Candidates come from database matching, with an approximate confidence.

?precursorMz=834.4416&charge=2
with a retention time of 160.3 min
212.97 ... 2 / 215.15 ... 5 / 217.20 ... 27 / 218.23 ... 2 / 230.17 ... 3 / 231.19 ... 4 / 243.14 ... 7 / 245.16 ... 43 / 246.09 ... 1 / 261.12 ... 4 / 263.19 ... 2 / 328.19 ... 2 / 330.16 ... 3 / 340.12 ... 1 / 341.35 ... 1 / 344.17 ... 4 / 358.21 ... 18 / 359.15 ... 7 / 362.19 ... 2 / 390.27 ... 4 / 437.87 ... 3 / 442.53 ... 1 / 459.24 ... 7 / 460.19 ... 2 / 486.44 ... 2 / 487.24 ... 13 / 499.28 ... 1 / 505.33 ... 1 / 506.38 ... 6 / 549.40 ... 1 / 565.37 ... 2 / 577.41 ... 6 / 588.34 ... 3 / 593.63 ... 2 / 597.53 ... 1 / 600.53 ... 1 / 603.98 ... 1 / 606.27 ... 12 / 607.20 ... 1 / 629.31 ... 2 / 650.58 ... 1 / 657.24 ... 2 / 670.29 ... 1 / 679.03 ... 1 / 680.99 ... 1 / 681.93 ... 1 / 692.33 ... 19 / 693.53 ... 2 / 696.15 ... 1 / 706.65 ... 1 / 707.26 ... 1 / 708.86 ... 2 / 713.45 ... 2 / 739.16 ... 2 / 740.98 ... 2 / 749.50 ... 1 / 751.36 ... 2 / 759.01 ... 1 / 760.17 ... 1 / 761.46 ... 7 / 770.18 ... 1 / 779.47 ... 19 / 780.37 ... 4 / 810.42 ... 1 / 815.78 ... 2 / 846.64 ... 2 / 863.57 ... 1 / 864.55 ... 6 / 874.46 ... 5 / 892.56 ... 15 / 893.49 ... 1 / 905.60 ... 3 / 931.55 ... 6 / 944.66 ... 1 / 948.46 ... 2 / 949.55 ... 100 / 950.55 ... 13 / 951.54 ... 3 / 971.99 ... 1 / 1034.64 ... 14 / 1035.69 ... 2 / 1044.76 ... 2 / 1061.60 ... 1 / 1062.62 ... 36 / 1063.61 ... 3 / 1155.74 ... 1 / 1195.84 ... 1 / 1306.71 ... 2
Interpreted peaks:
362.19 y3
606.27 y5
506.38 b2
577.41 b3
692.33 b4
779.47 b5
892.56 b6
949.55 b7
1062.62 b8
231.19 y2-H2O
344.17 y3-H2O
588.34 y5-H2O
761.46 b5-H2O
874.46 b6-H2O
931.55 b7-H2O
1044.76 b8-H2O
751.36 a5
864.55 a6
1034.64 a8
607.20 y5+i
693.53 b4+i
780.37 b5+i
893.49 b6+i
950.55 b7+i
1063.61 b8+i
Proposed sequence: [TMT6plex]-EFADSLGIPFLET, 99%
Molecular formula: C75[13C]4H119N14[15N]O24; Share of listed intensity explained: 57%; Bonds covered: 8 of 12; Neutral mass: 1666.869 Da; Termini: one end was not made by the enzyme; Stretches of unproven order: E1-F2, P9-F10, L11-T13

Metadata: Sample species: Homo sapiens. Digestion: trypsin. Acquired on Orbitrap Fusion with HCD. Low-resolution MS/MS; allow 0.5 m/z on fragment masses.